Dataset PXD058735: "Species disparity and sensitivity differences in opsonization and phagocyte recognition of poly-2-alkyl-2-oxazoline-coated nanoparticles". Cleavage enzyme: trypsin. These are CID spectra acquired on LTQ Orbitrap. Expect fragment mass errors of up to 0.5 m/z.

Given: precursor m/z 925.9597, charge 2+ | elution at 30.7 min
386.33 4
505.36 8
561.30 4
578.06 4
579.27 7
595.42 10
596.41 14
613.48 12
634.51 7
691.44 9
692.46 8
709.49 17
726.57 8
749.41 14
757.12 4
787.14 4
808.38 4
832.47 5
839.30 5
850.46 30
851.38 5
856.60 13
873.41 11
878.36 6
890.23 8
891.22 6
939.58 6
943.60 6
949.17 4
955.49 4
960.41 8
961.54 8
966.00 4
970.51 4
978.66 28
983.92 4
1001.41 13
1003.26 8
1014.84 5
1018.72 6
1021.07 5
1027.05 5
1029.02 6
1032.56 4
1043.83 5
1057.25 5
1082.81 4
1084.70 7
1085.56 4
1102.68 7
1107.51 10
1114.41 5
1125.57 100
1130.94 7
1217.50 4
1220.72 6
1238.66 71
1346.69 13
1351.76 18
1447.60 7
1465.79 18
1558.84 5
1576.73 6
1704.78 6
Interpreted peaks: 505.36 [y4]; 595.42 [b6-H2O]; 596.41 [b6-NH3]; 613.48 [b6]; 634.51 [y5]; 709.49 [b7-NH3]; 726.57 [b7]; 749.41 [y6]; 832.47 [y7-H2O]; 850.46 [y7]; 851.38 [y7 M+1]; 856.60 [b8-NH3]; 873.41 [b8 or y15-H2O++]; 960.41 [y8-H2O]; 961.54 [y8-NH3]; 978.66 [y8]; 1084.70 [b10-H2O]; 1102.68 [b10]; 1107.51 [y9-H2O]; 1125.57 [y9]; 1220.72 [y10-H2O]; 1238.66 [y10]; 1346.69 [b12]; 1351.76 [y11]; 1465.79 [y12]; 1558.84 [b14-H2O]; 1576.73 [b14]; 1704.78 [b15]
Putative peptide: SNALNIIFQTDETEQK (0.99)
Modifications: none | Chemical formula: C79H127N21O30 | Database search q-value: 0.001 | Order taken from the database: S1-L4, T13-E14